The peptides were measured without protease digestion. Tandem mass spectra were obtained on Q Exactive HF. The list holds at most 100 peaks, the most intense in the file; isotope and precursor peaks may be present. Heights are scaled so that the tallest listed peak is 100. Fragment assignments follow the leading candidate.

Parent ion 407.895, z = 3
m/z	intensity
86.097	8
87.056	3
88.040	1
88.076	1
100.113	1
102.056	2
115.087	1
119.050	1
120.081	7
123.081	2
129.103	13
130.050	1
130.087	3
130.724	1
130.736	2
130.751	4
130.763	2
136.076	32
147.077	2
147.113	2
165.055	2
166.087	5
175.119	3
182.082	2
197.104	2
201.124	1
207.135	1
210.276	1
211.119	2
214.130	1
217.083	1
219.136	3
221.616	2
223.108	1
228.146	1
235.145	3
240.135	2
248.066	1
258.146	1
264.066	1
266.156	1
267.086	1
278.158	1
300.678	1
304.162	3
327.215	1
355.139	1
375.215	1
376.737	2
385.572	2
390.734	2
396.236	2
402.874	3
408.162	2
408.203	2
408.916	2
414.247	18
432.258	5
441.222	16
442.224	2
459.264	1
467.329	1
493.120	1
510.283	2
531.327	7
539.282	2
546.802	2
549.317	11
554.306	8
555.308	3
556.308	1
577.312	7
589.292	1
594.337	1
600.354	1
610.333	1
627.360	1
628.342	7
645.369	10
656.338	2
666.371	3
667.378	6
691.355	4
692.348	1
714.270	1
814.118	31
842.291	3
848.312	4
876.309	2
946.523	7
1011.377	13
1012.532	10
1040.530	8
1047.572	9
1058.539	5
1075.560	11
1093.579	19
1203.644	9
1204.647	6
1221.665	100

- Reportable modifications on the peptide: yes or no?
  None.

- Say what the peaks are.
  86.097 (imm L/I), 87.056 (imm N), 102.056 (imm E), 129.103 (y1-H2O), 130.087 (y1-NH3), 136.076 (imm Y), 147.113 (y1), 197.104 (b2-NH3), 214.130 (b2), 258.146 (y2-H2O), 327.215 (b3), 396.236 (b4-H2O), 414.247 (b4), 432.258 (y3), 531.327 (y4), 549.317 (a5), 577.312 (b5), 627.360 (y5-H2O), 628.342 (y5-NH3), 645.369 (y5), 691.355 (b6), 946.523 (b8), 1047.572 (a9), 1058.539 (b9-NH3), 1075.560 (b9)

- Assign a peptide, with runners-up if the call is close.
  GRLSYNVREK [0.99]

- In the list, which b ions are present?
  b2, b3, b4, b5, b6, b8 and b9.

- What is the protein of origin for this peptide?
  Serine/arginine-rich splicing factor 6 (SRSF6, Q13247), residues 7 to 16.

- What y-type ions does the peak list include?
  y1, y3, y4 and y5.

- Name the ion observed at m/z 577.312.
  The m/z 577.312 peak is b5, meaning the first 5 residues (GRLSY), charge 1+.